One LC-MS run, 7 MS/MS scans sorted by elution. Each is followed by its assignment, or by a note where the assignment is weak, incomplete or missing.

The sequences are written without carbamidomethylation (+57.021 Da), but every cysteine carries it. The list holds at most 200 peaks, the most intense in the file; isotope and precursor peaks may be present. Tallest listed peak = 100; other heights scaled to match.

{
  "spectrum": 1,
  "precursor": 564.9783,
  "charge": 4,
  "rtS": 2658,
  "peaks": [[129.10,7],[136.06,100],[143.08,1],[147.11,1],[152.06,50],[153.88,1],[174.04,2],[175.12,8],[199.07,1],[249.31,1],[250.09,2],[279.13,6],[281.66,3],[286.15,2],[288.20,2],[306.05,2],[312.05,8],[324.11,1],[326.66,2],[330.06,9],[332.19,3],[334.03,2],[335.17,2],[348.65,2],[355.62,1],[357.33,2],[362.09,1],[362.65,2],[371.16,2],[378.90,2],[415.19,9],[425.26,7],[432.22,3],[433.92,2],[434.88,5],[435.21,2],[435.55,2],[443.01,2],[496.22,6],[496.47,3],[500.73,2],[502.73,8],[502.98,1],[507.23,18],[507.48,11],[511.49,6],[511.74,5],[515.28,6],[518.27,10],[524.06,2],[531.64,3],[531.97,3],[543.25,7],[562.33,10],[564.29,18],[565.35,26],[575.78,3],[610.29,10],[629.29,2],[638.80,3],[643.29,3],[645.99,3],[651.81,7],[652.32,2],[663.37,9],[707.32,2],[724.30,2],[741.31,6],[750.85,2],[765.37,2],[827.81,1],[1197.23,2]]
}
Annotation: 175.12: y1, 281.66: y4^2, 286.15: b2, 288.20: y2, 332.19: y5^2, 371.16: b6-98^2, 415.19: b3, 518.27: y9^2, 543.25: b4, 575.78: y10^2, 610.29: y11-98^2, 663.37: y5, 741.31: b6-98
Proposed peptide: REEQT[Phospho]DTS[Phospho]DGESVTHHIR
Conf.: 0.85
Alternatives: REEQT[Phospho]DT[Phospho]SDGESVTHHIR (prob. 0.05); REEQTDT[Phospho]S[Phospho]DGESVTHHIR (prob. 0.05)

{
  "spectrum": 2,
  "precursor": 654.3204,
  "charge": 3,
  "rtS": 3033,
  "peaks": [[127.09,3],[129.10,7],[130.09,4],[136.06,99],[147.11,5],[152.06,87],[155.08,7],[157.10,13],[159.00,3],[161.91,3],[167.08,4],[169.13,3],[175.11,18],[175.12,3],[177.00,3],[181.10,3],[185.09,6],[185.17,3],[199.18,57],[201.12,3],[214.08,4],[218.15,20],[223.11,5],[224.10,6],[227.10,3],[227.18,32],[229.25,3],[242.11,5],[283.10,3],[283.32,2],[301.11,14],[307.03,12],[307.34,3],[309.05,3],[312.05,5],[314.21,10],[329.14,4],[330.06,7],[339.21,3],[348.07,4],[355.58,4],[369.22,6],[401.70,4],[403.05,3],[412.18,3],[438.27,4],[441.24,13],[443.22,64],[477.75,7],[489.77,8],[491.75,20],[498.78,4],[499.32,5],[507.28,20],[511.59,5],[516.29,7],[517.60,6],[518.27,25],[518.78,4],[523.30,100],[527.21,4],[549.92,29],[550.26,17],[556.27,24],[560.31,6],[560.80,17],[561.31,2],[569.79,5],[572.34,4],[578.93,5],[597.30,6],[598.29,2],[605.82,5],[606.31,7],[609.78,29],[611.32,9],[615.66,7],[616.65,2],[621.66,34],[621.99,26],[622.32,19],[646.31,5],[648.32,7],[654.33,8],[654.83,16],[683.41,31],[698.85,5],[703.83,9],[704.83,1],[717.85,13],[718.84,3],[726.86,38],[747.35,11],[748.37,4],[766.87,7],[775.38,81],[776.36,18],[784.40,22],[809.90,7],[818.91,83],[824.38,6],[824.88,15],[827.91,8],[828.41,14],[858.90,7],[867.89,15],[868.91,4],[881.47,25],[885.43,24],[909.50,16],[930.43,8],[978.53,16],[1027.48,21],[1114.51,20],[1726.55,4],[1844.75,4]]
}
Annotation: 175.12: y1, 199.18: a2, 224.10: SPG-18 internal, 227.18: b2, 242.11: SPG internal, 314.21: b3, 329.14: SPGS internal, 523.30: y5, 549.92: y16^3, 550.26: y16^3 M+1, 560.80: y11-98^2, 578.93: y17^3, 609.78: y11^2, 611.32: y12-98^2, 621.66: precursor-98^3, 621.99: precursor-98^3 M+1, 648.32: precursor-18^3, 703.83: y13^2, 726.86: y15-98^2, 747.35: y14^2, 775.38: y16-98^2, 818.91: y17-98^2, 824.38: y16^2, 858.90: y17-18^2, 867.89: y17^2, 930.43: y8-17
Proposed peptide: IISPGSSTPSSTRS[Phospho]PPPGR
Conf.: 0.80
Alternatives: IISPGSSTPS[Phospho]STRSPPPGR (prob. 0.05); IISPGSSTPSST[Phospho]RSPPPGR (prob. 0.05)

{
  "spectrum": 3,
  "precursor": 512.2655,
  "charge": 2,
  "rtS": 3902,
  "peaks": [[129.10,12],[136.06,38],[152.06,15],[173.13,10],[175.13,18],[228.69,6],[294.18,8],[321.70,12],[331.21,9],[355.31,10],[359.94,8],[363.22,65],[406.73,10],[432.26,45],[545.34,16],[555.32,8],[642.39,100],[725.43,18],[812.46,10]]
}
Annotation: 173.13: a2, 321.70: y6^2, 331.21: y3, 363.22: y7-98^2, 406.73: y8-98^2, 432.26: y4, 545.34: y5, 642.39: y6, 725.43: y7-98, 812.46: y8-98
Proposed peptide: IST[Phospho]PLTGVR
Conf.: 0.98
Alternatives: n/a

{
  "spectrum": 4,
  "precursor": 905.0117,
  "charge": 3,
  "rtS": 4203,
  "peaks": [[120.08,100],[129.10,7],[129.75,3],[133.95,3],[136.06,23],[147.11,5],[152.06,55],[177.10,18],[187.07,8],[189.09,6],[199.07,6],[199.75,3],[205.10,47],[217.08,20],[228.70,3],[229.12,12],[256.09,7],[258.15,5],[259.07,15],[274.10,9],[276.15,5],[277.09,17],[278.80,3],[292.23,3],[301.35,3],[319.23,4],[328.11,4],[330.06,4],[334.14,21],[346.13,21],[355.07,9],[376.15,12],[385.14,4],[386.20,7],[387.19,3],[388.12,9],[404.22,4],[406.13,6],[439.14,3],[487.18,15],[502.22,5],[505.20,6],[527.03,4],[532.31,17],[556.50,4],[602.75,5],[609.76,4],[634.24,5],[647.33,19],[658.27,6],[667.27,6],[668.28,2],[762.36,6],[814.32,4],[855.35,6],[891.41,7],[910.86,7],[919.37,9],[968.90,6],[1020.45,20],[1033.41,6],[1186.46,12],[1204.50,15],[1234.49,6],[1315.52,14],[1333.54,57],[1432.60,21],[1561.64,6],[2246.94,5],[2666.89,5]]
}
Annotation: 120.08: imm(F), 129.10: y1-18, 147.11: y1, 177.10: a2, 187.07: GE internal, 189.09: ES-28 internal, 199.07: ES-18 internal, 205.10: b2, 217.08: ES internal, 229.12: EV internal, 256.09: GES-18 internal, 258.15: y2-18, 259.07: EM[Oxidation]-18 internal, 274.10: GES internal, 276.15: y2, 277.09: EM[Oxidation] internal, 328.11: ESE-18 internal, 334.14: b3, 346.13: ESE internal, 376.15: VEM[Oxidation] internal, 386.20: y3-18, 387.19: y3-17, 388.12: EM[Oxidation]E-18 internal, 404.22: y3, 406.13: EM[Oxidation]E internal, 505.20: EVEM[Oxidation] internal, 532.31: y4, 602.75: y10-98^2, 647.33: y5, 667.27: y11-98^2, 762.36: y6, 891.41: y7, 919.37: y15-98^2, 968.90: y16-98^2, 1020.45: y8, 1033.41: y17-98^2, 1204.50: y10-98, 1234.49: y21-98^2, 1333.54: y11-98, 1432.60: y12-98, 1561.64: y13-98
Proposed peptide: FGESEEVEM[Oxidation]EVES[Phospho]DEEDDKQEK
Conf.: 0.99
Alternatives: n/a

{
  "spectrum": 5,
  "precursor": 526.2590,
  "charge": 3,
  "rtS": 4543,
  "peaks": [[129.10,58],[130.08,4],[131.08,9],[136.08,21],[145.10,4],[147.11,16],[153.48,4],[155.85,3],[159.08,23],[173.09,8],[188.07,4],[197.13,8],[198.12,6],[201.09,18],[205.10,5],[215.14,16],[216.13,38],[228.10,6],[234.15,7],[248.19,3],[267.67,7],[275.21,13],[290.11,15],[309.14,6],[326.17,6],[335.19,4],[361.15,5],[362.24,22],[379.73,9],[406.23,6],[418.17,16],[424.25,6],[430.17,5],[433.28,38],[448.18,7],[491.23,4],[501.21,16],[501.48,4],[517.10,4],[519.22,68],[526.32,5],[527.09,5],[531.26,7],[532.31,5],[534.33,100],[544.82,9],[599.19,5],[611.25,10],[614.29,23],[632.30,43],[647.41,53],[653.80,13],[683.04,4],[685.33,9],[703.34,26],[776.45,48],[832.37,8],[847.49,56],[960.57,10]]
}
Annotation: 129.10: y1-18, 136.08: imm(Y), 147.11: y1, 216.13: y2-18, 234.15: y2, 335.19: y3, 379.73: y8-18^2, 406.23: y4, 424.25: y9^2, 632.30: b6-98, 703.34: b7-98, 776.45: y8, 847.49: y9
Proposed peptide: T[Phospho]NGITYASVALATSK
Conf.: 0.85
Alternatives: TNGIT[Phospho]YASVALATSK (prob. 0.05)

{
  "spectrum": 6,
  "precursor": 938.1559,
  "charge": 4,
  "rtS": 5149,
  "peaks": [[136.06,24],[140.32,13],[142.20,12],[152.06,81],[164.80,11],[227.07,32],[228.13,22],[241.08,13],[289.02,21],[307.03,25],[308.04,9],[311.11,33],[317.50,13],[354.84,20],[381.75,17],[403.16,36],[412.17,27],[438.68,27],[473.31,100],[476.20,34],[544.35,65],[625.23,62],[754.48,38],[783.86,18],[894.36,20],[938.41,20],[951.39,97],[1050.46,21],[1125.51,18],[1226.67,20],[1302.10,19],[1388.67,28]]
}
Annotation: 228.13: VQ internal, 311.11: b2, 473.31: y4, 544.35: y5, 625.23: b5, 754.48: y7, 894.36: b8, 951.39: b9, 1050.46: b10
Proposed peptide: YM[Oxidation]AENPTAGVVQEEEEDNLEYDS[Phospho]DGNPIAPTKK
Conf.: 0.65
Alternatives: YM[Oxidation]AENPTAGVVQEEEEDNLEY[Phospho]DSDGNPIAPTKK (prob. 0.20)

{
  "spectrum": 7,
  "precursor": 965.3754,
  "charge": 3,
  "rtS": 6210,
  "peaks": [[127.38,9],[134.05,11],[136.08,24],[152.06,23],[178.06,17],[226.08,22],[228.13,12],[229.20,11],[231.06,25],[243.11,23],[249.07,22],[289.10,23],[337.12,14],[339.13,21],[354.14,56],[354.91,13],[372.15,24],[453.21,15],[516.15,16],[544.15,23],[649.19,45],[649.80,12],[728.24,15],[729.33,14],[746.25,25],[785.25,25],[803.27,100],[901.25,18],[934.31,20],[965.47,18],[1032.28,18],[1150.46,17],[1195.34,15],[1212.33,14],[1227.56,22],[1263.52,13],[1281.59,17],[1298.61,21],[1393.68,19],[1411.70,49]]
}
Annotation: 134.05: y1, 136.08: imm(Y), 226.08: b2-18, 228.13: QV internal, 231.06: y2-18, 243.11: NQ internal, 249.07: y2, 289.10: CQ internal, 354.14: b3-18, 372.15: b3, 453.21: b4-18, 649.19: y6-98, 649.80: b11^2, 746.25: y7-98, 803.27: y8-98, 901.25: y8, 934.31: y9-98, 1032.28: y9, 1195.34: y10, 1227.56: b10, 1281.59: b11-17, 1298.61: b11, 1393.68: b12-18, 1411.70: b12
Proposed peptide: ENQVVELHYDAICQYMGPS[Phospho]DTDDD
Conf.: 0.70
Alternatives: ENQVVELHYDAICQYMGPSDT[Phospho]DDD (prob. 0.20)

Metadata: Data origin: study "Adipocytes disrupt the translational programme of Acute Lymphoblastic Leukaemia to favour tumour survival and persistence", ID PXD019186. The material is from Homo sapiens. Digest: trypsin. Instrument | Q Exactive.